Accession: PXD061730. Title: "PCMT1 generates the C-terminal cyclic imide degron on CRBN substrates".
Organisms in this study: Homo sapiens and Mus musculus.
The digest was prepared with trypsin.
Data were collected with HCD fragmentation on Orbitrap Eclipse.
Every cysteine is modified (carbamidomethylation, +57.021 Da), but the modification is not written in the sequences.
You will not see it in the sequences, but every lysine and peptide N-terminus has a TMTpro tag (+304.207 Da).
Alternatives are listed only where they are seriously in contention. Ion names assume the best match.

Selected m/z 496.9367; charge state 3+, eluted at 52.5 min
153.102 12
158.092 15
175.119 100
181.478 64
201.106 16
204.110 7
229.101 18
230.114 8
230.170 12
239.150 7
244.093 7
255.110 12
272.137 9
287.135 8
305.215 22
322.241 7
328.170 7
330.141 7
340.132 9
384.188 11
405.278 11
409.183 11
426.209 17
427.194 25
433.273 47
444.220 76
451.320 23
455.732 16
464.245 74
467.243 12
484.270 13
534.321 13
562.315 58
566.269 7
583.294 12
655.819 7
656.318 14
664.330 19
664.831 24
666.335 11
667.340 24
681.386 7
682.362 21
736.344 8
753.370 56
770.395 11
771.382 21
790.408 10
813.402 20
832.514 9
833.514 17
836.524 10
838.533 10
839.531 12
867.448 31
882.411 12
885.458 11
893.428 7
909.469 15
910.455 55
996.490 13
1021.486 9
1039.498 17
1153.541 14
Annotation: 158.092 (y1-NH3+); 175.119 (y1+); 201.106 (int. PM-CO); 229.101 (int. PM); 272.137 (y2-H2O+); 305.215 (whole tag); 328.170 (int. PMV); 330.141 (y3-NH3+); 405.278 (a1+); 426.209 (y4-H2O+); 427.194 (y4-NH3+); 433.273 (b1+); 444.220 (y4+); 455.732 (y8-NH3++); 464.245 (y8++); 484.270 (int. PMVR); 534.321 (a2+); 562.315 (b2+); 583.294 (y5-NH3+); 681.386 (y6-H2O+); 682.362 (y6-NH3+); 790.408 (b4+); 813.402 (y7-NH3+); 909.469 (y8-H2O+); 910.455 (y8-NH3+); 1039.498 (y9-NH3+)
Sequences that fit:
- QEPMVRPGDR, probability 95%
Precursor error: +2.9 ppm
Intensity explained: 55%
Backbone bonds with an ion: 5 of 9
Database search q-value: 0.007
Stretches of unproven order: P3-M4, V5-R6, P7-D9